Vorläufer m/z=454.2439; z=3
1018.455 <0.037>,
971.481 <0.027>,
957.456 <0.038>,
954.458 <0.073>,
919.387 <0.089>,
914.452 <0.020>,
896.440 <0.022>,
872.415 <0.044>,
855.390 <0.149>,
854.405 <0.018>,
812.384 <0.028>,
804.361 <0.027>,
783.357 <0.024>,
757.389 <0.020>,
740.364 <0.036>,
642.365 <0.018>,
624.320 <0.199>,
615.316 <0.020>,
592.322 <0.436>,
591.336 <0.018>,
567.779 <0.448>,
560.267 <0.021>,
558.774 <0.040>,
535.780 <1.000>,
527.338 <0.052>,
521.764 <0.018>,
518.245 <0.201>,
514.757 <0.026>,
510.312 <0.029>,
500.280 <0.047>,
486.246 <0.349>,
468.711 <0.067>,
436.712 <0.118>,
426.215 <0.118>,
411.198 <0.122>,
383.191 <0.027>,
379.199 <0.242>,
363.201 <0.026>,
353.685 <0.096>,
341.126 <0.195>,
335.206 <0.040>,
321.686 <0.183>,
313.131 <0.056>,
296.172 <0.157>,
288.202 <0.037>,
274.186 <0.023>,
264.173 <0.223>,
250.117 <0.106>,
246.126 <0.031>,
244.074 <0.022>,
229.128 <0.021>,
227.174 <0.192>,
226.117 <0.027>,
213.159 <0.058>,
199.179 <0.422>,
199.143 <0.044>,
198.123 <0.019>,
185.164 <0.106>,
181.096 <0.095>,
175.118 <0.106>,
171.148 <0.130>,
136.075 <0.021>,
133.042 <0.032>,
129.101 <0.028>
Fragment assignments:
| m/z | ion |
|---|---|
| 175.118 | y(1) |
| 288.202 | y(2) |
| 591.336 | y(4) |
| 296.172 | y(4)²⁺ |
| 353.685 | y(5)²⁺ |
| 411.198 | y(6)²⁺ |
| 468.711 | y(7)²⁺ |
| 518.245 | y(8)²⁺ |
| 567.779 | y(9)²⁺ |
| 624.320 | y(10)²⁺ |
| 227.174 | b(2) |
| 527.338 | y(4)-CH4SO |
| 264.173 | y(4)-CH4SO²⁺ |
| 642.365 | y(5)-CH4SO |
| 321.686 | y(5)-CH4SO²⁺ |
| 757.389 | y(6)-CH4SO |
| 804.361 | y(6)-NH3 |
| 379.199 | y(6)-CH4SO²⁺ |
| 872.415 | y(7)-CH4SO |
| 919.387 | y(7)-NH3 |
| 436.712 | y(7)-CH4SO²⁺ |
| 971.481 | y(8)-CH4SO |
| 1018.455 | y(8)-NH3 |
| 486.246 | y(8)-CH4SO²⁺ |
| 535.780 | y(9)-CH4SO²⁺ |
| 558.774 | y(9)-H2O²⁺ |
| 592.322 | y(10)-CH4SO²⁺ |
| 615.316 | y(10)-H2O²⁺ |
| 199.179 | a(2) |
Possible identities:
1. ILVVDDDM[Oxidation]RLR (prob. 99%)
PTMs: oxidation on M8 | Elemental formula: C57H101N17O19S | Precursor error: -6.0 ppm | Share of listed intensity explained: 74% | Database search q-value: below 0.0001 | Observed mass: 1359.710 Da | Order not shown by the fragments: M8-R9

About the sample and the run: The protein sample was treated with trypsin for digestion. Spectra were acquired by HCD fragmentation; the instrument was Orbitrap Fusion Lumos.